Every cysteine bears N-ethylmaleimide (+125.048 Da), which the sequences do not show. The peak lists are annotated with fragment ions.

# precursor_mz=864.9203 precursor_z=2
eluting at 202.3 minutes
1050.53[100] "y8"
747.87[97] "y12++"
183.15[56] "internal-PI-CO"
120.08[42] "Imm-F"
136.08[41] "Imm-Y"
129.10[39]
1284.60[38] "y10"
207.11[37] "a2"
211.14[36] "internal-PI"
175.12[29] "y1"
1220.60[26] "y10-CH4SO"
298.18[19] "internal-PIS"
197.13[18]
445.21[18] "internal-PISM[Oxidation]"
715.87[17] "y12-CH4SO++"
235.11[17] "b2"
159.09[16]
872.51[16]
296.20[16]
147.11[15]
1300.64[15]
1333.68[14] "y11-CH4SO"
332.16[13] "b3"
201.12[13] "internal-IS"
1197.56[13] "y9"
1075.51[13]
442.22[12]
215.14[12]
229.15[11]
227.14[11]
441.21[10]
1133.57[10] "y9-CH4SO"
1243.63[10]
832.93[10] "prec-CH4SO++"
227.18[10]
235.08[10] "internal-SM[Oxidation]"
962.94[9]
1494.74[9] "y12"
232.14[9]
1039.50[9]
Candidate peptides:
  SFPISM[Oxidation]PMIEYLER, probability 90%
Elemental formula: C78H121N17O23S2
Error: -0.1 ppm
Intensity explained: 73%
Cleavages seen: 6 of 13
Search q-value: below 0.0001
Observed mass: 1727.826 Da
Residues whose order the peaks leave open: S1-F2, P7-E13

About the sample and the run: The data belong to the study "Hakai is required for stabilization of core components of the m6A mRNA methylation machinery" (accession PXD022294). This one is from Drosophila melanogaster. Sample conditions: strain: S2R+; material: cells; genotype: control knockdown (lacZ dsRNA). For digestion, trypsin was used. MS2 spectra: HCD, acquired on Q Exactive Plus.